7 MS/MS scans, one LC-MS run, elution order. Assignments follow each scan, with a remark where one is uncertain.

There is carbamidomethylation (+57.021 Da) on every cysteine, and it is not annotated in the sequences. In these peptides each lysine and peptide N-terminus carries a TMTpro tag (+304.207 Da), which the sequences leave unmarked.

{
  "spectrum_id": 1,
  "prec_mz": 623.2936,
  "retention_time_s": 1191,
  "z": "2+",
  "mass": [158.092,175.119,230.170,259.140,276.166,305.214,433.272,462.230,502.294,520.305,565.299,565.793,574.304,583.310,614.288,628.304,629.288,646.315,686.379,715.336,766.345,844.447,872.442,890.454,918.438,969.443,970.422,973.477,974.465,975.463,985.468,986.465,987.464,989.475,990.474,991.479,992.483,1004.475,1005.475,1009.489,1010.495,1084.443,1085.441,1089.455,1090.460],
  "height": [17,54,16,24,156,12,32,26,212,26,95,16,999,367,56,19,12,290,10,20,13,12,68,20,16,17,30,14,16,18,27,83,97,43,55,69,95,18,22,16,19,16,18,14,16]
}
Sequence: QS[Phospho]PSGETR, almost certain, 99%
Elemental formula: C41[13C]7H82N13[15N]2O21P
Precursor error: +0.3 ppm
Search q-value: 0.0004
Neutral mass: 1244.573 Da
Identified fragments: y1-NH3 at 158.092 | y1 at 175.119 | y2-NH3 at 259.140 | y2 at 276.166 | intact tag at 305.214 | b1 at 433.272 | y4 at 462.230 | b2-H3PO4 at 502.294 | p-H3PO4++ at 574.304 | p-H2O++ at 614.288 | y6-H2O at 628.304 | y6-NH3 at 629.288 | y6 at 646.315 | b4-H3PO4 at 686.379 | y7-H3PO4 at 715.336 | b4-H2O at 766.345 | b6-H3PO4 at 872.442 | b6 at 970.422

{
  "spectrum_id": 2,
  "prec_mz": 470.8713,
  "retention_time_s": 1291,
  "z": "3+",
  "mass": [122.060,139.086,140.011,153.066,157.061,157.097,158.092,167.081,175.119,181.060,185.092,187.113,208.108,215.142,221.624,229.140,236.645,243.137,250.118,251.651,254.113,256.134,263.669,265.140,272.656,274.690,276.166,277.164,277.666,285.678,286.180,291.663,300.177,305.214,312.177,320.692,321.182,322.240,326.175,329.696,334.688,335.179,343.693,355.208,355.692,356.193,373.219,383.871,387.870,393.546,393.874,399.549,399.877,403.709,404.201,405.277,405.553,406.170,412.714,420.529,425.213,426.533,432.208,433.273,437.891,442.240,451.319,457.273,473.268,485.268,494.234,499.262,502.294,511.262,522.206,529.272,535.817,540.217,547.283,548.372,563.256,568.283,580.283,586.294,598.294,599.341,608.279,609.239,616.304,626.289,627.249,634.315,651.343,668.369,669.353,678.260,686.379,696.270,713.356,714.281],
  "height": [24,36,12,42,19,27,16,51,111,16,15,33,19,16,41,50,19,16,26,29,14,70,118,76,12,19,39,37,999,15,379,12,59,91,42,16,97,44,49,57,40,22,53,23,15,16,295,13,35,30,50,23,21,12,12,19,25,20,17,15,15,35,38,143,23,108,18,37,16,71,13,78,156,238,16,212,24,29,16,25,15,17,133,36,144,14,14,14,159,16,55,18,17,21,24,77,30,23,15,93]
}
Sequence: QS[Phospho]PSSS[Phospho]PTR, almost certain, 99%
Elemental formula: C45[13C]7H90N14[15N]2O25P2
Precursor error: +0.5 ppm
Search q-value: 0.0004
Neutral mass: 1409.592 Da
Identified fragments: y1-NH3 at 158.092 | y1 at 175.119 | y3++ at 187.113 | y4-H3PO4++ at 221.624 | y5-H3PO4++ at 265.140 | y2 at 276.166 | intact tag at 305.214 | y3-H2O at 355.208 | y3-NH3 at 356.193 | y3 at 373.219 | a1 at 405.277 | y7++ at 406.170 | b1 at 433.273 | y4-H3PO4 at 442.240 | b2-H3PO4 at 502.294 | y4-H2O at 522.206 | y5-H3PO4 at 529.272 | y4 at 540.217 | b3-H3PO4 at 599.341 | y5-H2O at 609.239 | y6-H3PO4 at 616.304 | y5 at 627.249 | b4-H3PO4 at 686.379 | y6-H2O at 696.270 | y7-H3PO4 at 713.356 | y6 at 714.281

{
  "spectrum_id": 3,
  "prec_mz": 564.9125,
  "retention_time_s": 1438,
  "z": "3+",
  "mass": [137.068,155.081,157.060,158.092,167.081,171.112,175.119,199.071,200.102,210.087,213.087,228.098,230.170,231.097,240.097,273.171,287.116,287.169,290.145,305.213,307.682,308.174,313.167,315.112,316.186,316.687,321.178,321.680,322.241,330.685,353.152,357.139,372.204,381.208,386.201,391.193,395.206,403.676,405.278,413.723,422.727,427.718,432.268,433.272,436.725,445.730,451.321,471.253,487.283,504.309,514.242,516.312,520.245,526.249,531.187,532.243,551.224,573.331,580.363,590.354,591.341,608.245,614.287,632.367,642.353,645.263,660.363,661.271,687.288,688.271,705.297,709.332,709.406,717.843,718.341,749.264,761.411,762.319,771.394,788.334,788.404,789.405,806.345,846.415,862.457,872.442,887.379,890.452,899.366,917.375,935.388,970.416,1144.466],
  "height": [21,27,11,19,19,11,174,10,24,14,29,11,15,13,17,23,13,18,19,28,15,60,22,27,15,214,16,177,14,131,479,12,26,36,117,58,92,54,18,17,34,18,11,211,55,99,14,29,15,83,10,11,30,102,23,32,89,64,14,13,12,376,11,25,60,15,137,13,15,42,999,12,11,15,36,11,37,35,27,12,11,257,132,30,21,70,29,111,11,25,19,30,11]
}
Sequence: QASS[Phospho]ETPGCTDR, more likely than not, 65% or QAS[Phospho]SETPGCTDR, less likely, 35%
Neutral mass: 1691.716 Da
Identified fragments under the best match: int(PG) at 155.081 | y1-NH3 at 158.092 | y1 at 175.119 | int(ET-H2O) at 213.087 | int(ET) at 231.097 | y2 at 290.145 | intact tag at 305.213 | int(PGC) at 315.112 | y6++ at 353.152 | y3 at 391.193 | y7++ at 403.676 | a1 at 405.278 | b1 at 433.272 | b2-NH3 at 487.283 | b2 at 504.309 | int(PGCTD) at 531.187 | y4 at 551.224 | b3-H2O at 573.331 | b3 at 591.341 | y5 at 608.245 | b4-H3PO4 at 660.363 | y6-H2O at 687.288 | y6-NH3 at 688.271 | y6 at 705.297 | y7-H2O at 788.334 | b5-H3PO4 at 789.405 | y7 at 806.345 | b5 at 887.379 | b6-H3PO4 at 890.452 | y8-H2O at 917.375 | y8 at 935.388 | b6-H2O at 970.416

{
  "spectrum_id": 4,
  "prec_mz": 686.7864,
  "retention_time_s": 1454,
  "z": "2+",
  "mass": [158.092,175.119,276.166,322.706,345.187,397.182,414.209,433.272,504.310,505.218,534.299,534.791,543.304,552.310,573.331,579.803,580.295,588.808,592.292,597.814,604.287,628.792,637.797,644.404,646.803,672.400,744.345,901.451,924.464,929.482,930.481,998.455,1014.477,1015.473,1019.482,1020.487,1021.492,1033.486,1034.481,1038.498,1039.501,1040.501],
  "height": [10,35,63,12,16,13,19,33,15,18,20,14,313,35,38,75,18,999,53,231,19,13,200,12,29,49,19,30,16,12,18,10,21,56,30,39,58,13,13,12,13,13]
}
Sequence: QAS[Phospho]VCS[Phospho]TR, almost certain, 98%
Elemental formula: C42[13C]7H88N14[15N]2O23P2S
Precursor error: +0.2 ppm
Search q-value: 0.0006
Neutral mass: 1371.558 Da
Identified fragments: y1-NH3 at 158.092 | y1 at 175.119 | y2 at 276.166 | y3-H3PO4 at 345.187 | b1 at 433.272 | b2 at 504.310 | y4-H3PO4 at 505.218 | b3-H3PO4 at 573.331 | y5-H3PO4 at 604.287 | p-H3PO4++ at 637.797 | b4-H3PO4 at 672.400

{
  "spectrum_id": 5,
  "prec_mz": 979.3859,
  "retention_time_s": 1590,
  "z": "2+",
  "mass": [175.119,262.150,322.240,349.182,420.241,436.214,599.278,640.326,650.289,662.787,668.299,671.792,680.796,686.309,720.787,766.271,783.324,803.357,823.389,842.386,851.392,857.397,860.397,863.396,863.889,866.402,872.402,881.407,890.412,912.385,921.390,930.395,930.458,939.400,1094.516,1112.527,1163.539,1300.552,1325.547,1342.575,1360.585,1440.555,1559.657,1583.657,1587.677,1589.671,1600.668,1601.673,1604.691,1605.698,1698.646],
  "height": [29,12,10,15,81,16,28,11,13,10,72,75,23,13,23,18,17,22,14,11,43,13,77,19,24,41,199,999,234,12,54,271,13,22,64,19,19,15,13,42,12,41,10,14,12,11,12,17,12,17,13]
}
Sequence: DGYGGS[Phospho]RDS[Phospho]YSSSR, almost certain, 98%
Elemental formula: C67[13C]7H115N21[15N]2O35P2
Precursor error: -0.2 ppm
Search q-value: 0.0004
Neutral mass: 1956.757 Da
Identified fragments: y1 at 175.119 | y2 at 262.150 | y3 at 349.182 | b1 at 420.241 | y4 at 436.214 | y5 at 599.278 | b3 at 640.326 | y6-H3PO4 at 668.299 | y6 at 766.271 | y7-H3PO4 at 783.324 | b6-H3PO4 at 823.389 | p-H3PO4++ at 930.395 | b8-H3PO4 at 1094.516 | y13-H3PO4 at 1440.555

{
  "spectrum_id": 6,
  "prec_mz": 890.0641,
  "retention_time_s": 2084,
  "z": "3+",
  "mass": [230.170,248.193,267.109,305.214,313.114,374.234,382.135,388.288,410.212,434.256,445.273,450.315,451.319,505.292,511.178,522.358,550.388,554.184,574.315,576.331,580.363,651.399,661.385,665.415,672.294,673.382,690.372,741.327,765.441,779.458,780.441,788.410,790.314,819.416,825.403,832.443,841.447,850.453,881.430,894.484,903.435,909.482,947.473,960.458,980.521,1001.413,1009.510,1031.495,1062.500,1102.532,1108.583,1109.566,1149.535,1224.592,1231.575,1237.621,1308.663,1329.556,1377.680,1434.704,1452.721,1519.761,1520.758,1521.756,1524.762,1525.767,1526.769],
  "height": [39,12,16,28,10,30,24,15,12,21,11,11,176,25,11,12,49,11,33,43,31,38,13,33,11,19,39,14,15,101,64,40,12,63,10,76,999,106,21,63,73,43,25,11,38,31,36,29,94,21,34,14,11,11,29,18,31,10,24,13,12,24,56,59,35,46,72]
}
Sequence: EAANEAGDSS[Phospho]QDEAEDDVK, highly likely, 90% or EAANEAGDS[Phospho]SQDEAEDDVK, less likely, 5%
Elemental formula: C92[13C]14H169N24[15N]4O49P
Precursor error: +0.9 ppm
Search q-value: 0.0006
Neutral mass: 2667.170 Da
Identified fragments under the best match: intact tag at 305.214 | b1 at 434.256 | y1 at 451.319 | b2 at 505.292 | y2 at 550.388 | b3 at 576.331 | y3 at 665.415 | b4 at 690.372 | y4 at 780.441 | b5 at 819.416 | y5 at 909.482 | b7 at 947.473 | y6 at 980.521 | b8 at 1062.500 | y7 at 1109.566 | b9 at 1149.535 | y8 at 1224.592

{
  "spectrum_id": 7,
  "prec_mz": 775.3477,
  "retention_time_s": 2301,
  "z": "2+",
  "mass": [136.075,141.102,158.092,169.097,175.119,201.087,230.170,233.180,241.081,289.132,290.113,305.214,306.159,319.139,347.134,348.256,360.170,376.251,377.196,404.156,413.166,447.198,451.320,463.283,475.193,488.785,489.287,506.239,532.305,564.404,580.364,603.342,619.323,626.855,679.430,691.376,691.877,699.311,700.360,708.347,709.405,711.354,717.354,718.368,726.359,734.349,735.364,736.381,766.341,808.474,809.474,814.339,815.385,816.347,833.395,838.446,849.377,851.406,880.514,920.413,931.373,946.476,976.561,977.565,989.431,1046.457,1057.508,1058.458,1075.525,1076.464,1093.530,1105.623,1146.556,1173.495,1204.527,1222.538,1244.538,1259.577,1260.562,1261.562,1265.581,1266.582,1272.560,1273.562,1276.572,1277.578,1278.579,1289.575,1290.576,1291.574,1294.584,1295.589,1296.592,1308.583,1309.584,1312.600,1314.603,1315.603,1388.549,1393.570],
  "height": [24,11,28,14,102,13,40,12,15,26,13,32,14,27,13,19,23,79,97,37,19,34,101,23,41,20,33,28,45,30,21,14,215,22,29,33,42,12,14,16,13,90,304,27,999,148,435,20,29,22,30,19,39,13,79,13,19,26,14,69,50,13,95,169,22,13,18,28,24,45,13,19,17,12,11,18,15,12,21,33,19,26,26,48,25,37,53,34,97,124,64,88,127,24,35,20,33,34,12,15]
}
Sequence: ASS[Phospho]ADDIEAMR, almost certain, 99%
Elemental formula: C53[13C]7H102N15[15N]2O26PS
Precursor error: -0.5 ppm
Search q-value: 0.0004
Neutral mass: 1548.681 Da
Identified fragments: y1-NH3 at 158.092 | y1 at 175.119 | int(EA) at 201.087 | y2-NH3 at 289.132 | intact tag at 305.214 | y2 at 306.159 | a1 at 348.256 | y3-NH3 at 360.170 | b1 at 376.251 | y3 at 377.196 | b2 at 463.283 | y4 at 506.239 | b3-H3PO4 at 532.305 | b4-H3PO4 at 603.342 | y5 at 619.323 | b5-H3PO4 at 718.368 | p-H3PO4++ at 726.359 | y6 at 734.349 | p-H2O++ at 766.341 | b5 at 816.347 | b6-H3PO4 at 833.395 | y7 at 849.377 | y8 at 920.413 | b6 at 931.373 | b7-H3PO4 at 946.476 | y9-H3PO4 at 989.431 | b8-H3PO4 at 1075.525 | y10-H3PO4 at 1076.464 | b9-H3PO4 at 1146.556 | b8 at 1173.495 | b9 at 1244.538

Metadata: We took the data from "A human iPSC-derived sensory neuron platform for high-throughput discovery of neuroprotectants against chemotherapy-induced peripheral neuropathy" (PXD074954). This one is from Homo sapiens. The study builds a human iPSC-derived sensory neuron model of paclitaxel-induced axon degeneration and screens kinase inhibitors for neuroprotection, identifying STE20 kinases (MAP4K4, MINK1, TNIK) as targets. This dataset holds the 24 high-pH reversed-phase fractions of one TMTpro 18plex phosphoproteome multiplex, in which the compared conditions are mixed within each run. Sample conditions: run type: fraction series; extract: Fe-NTA phosphopeptide enrichment; fraction: 17. The peptides come from proteins digested with trypsin. MS instrument: Orbitrap Ascend | fragmentation: HCD.